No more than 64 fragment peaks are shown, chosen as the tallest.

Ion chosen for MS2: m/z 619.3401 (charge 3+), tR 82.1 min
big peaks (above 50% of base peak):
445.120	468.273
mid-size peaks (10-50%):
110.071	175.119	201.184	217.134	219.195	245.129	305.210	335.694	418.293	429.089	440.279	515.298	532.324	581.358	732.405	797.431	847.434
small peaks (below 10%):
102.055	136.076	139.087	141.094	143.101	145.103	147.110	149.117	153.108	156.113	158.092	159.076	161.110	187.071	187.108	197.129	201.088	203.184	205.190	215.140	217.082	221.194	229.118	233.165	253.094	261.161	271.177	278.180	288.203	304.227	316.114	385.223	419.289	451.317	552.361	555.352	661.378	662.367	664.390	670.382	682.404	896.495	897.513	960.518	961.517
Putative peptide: [iTRAQ8plex]-YITDVIDAEPFIR
Confidence: high, 99%
Modified residues: an iTRAQ 8-plex tag on the N-terminus | Formula: C79[13C]7H134N19[15N]O25 | Theoretical neutral mass: 1855.0034 Da | Share of listed intensity explained: 42% | Bonds covered: 11 of 12 | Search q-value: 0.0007 | Measured neutral mass: 1854.998 Da
Peak labels:
102.06 imm(E)
136.08 imm(Y)
158.09 y1-NH3
175.12 y1
271.18 y2-NH3
288.20 y2
305.21 tag ion
316.11 internal DAE
440.28 a1
468.27 b1
515.30 y4-NH3
532.32 y4
581.36 b2
661.38 y5
664.39 b3-H2O
682.40 b3
732.41 y6
797.43 b4
847.43 y7
896.50 b5
897.51 b5 iso1
960.52 y8
961.52 y8 iso1

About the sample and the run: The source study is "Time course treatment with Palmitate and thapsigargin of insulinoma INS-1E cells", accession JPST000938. Sample species: Rattus rattus. Experimental condition: material: INS-1E insulinoma cells; strain: INS-1E. Digestion: trypsin. The fragmentation method was HCD, and the measurements were made on LTQ Orbitrap Velos.